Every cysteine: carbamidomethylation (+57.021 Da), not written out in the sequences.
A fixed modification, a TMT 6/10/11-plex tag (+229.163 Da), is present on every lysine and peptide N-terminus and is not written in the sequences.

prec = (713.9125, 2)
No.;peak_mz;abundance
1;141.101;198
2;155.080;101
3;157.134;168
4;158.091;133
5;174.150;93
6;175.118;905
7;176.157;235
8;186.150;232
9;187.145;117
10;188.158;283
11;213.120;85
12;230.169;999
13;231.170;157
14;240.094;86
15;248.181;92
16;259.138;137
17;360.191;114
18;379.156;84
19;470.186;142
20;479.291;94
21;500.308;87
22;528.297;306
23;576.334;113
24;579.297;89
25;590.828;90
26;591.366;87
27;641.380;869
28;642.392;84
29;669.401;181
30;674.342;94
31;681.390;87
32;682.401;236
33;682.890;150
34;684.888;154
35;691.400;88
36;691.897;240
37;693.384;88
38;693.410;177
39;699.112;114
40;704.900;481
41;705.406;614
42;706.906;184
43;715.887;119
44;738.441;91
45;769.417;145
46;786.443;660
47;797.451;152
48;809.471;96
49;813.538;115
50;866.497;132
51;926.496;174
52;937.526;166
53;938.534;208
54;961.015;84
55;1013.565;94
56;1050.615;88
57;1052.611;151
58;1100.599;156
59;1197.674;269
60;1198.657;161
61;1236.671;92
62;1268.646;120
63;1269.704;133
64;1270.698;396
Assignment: PSNLPAGAITTR
Estimated confidence: 99%
Modifications: only the fixed ones | Molecular formula: C59[13C]4H108N17[15N]O19 | Precursor error: -2.7 ppm | Share of listed intensity explained: 49% | Bonds covered: 10 of 11 | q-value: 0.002 | Specificity: one end was not made by the enzyme
Peak labels: y1 175.118, y8 786.443, y10 1013.565, y11 1100.599, b3 528.297, b4 641.380, b5 738.441, b6 809.471, b7 866.497, b8 937.526, b9 1050.615, y1-17 158.091, y2-17 259.138, y3-17 360.191, y8-17 769.417, a3 500.308, prec-18^2 704.900, prec-17^2 705.406, tag ion 230.169

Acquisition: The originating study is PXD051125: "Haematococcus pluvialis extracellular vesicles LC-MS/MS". Recorded for this sample: organism: Haematococcus pluvialis; material: extracellular vesicles from culture medium; treatment: high light (350 µmol/m2/s) and sodium acetate (45 mM) stress; extract: exosome protein extraction kit, tryptic peptides; method: TMT labelling, HPLC fractionation, LC-MS/MS. Protease used: trypsin.